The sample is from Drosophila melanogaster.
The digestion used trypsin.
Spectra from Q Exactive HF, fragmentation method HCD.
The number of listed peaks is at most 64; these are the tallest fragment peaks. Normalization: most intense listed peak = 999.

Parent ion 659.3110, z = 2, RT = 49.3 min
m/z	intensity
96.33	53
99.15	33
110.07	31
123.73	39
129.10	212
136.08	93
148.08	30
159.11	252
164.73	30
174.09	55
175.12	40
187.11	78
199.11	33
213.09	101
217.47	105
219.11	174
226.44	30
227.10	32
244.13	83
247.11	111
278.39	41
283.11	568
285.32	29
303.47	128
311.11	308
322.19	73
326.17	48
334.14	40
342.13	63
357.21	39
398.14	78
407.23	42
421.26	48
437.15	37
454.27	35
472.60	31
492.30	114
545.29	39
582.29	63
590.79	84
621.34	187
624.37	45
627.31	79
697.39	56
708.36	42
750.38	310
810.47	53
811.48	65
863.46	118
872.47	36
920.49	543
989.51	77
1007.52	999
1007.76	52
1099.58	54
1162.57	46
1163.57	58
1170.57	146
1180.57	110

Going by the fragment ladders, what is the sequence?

The 2+ precursor ion, m/z 659.3110, has neutral mass 1316.607 Da.

y fragments, read from the C-terminus, starting with one water and one proton (19.018):
y1 175.12: +156.10 = R
y2 322.19: +147.07 = F
y3 421.26: +99.07 = V
y4 492.30: +71.04 = A
y5 621.34: +129.04 = E
y6 750.38: +129.04 = E
y7 863.46: +113.08 = L/I
y8 920.49: +57.03 = G
y9 1007.52: +87.03 = S
y10 1170.57: +163.05 = Y
The whole peptide (MH+) lies 147.04 above the last y ion, matching M(+15.99)

b series, reading in from the N-terminus, initial value a proton (1.007):
b2 311.11: +310.10 = a gap that may be M(+15.99) + Y (this step gives no order)
b3 398.14: +87.03 = S

The peptide M[+15.9949]YSGLEEAVFR is the match, with a theoretical mass of 1316.607 Da. The ladders do not distinguish L from I.

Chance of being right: 99%
Peak assignments: 136.08 = Imm-Y | 175.12 = y1 | 247.11 = b2-CH4SO | 283.11 = a2 | 311.11 = b2 | 322.19 = y2 | 334.14 = b3-CH4SO | 398.14 = b3 | 421.26 = y3 | 437.15 = b4-H2O | 492.30 = y4 | 621.34 = y5 | 627.31 = precursor-CH4SO^2+ | 750.38 = y6 | 863.46 = y7 | 920.49 = y8 | 989.51 = y9-H2O | 1007.52 = y9 | 1170.57 = y10